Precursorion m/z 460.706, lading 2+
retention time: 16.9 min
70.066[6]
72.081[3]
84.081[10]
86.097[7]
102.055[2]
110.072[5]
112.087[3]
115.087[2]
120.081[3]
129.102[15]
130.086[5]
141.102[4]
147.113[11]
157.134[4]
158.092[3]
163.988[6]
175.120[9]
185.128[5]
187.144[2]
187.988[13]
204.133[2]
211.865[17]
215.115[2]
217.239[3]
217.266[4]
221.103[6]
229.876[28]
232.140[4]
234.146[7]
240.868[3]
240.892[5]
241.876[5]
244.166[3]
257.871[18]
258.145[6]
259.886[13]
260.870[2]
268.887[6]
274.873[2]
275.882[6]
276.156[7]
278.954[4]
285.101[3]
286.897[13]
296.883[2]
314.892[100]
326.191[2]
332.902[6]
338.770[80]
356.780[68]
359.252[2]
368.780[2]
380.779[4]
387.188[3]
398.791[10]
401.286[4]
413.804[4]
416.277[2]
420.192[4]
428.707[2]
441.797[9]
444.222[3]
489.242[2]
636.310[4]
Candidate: M(ox)HFQEGR
Probability correct: 90%
Cleavages seen: 5 of 6
Source protein: Cdc42-interacting protein 4 (Trip10, Q8CJ53)
Protein positions: 115-121
Organism: Mus musculus
Order not shown by the fragments: Q4-E5
Identified fragments: 175.120: y1 | 232.140: y2 | 489.242: y4 | 636.310: y5 | 387.188: y6²⁺ | 285.101: b2 | 158.092: y1-NH3 | 215.115: y2-NH3 | 221.103: b2-CH4SO | 428.707: parent-CH4SO²⁺ | 102.055: immonium E | 110.072: immonium H | 112.087: immonium R-NH3 | 120.081: immonium F

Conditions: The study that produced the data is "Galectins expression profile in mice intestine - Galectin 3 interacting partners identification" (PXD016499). The specimen is from Mus musculus. Conditions of this sample: strain: C57BL/6; material: jejunum enterocytes. Digestion: trypsin. Note that fragmentation was by HCD.